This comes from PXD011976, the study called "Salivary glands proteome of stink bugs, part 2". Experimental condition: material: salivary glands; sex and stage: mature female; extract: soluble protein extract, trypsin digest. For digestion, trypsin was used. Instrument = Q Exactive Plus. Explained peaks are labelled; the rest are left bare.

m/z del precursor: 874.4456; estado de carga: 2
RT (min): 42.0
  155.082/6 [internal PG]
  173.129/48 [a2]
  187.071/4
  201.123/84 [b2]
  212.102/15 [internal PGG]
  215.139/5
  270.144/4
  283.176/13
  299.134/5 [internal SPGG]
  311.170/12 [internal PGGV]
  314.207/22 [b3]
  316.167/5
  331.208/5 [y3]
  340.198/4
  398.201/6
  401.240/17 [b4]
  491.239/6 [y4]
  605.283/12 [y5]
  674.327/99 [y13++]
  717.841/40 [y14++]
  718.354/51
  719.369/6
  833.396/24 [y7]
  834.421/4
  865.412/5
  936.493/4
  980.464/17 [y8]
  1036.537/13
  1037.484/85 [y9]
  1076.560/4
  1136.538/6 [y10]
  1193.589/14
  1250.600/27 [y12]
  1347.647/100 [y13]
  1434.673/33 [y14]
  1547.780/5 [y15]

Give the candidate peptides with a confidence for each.
SIISPGGVGFDINC(cam)GVR
Confidence: 0.99

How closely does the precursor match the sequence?
Using the theoretical m/z of 874.4434, one obtains an error of +2.5 ppm.